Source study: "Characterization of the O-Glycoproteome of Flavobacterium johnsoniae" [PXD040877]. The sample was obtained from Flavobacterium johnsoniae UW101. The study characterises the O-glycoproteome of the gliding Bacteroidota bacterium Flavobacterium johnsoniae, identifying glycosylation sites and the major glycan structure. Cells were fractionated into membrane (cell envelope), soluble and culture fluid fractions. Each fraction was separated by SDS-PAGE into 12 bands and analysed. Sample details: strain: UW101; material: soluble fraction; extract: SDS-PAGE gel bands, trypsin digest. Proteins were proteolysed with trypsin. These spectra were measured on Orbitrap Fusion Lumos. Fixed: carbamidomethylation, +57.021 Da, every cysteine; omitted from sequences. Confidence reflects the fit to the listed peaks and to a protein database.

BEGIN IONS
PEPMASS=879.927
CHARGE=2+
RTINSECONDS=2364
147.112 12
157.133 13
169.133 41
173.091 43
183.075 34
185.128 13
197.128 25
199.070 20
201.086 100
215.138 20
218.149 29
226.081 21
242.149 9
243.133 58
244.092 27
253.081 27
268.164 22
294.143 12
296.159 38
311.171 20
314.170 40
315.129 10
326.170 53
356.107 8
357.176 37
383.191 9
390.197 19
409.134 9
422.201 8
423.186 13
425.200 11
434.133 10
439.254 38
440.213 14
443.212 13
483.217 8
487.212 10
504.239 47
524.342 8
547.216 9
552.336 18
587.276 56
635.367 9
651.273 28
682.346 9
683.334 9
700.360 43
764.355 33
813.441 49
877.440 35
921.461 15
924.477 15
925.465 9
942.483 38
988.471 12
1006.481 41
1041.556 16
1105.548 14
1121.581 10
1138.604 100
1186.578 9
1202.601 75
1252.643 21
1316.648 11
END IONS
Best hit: EALENPVELLM(ox)NGDAK
Estimated confidence: 99%
Molecular formula: C74H123N19O28S; Theoretical neutral mass: 1757.8506 Da; Protein: Dihydrolipoyllysine-residue succinyltransferase component of 2-oxoglutarate dehydrogenase complex (Fjoh_1255, A5FKI1); Residues: 395-410; Neutral mass: 1757.839 Da; Residues the ladder does not order: E1-A2, G13-D14
What each peak is: 147.112 [y1] | 173.091 [a2] | 183.075 [b2-H2O] | 201.086 [b2] | 218.149 [y2] | 244.092 [internal-GDA] | 296.159 [b3-H2O] | 311.171 [internal-NPV] | 314.170 [b3] | 326.170 [internal-PVE] | 357.176 [internal-LEN] | 390.197 [y4] | 425.200 [b4-H2O] | 434.133 [internal-M(ox)NGD] | 439.254 [internal-PVEL] | 440.213 [internal-ENPV] | 443.212 [b4] | 487.212 [y5-NH3] | 504.239 [y5] | 552.336 [internal-PVELL] | 587.276 [y6-CH4SO] | 651.273 [y6] | 700.360 [y7-CH4SO] | 764.355 [y7] | 813.441 [y8-CH4SO] | 877.440 [y8] | 942.483 [y9-CH4SO] | 988.471 [y9-H2O] | 1006.481 [y9] | 1041.556 [y10-CH4SO] | 1105.548 [y10] | 1138.604 [y11-CH4SO] | 1202.601 [y11] | 1252.643 [y12-CH4SO] | 1316.648 [y12]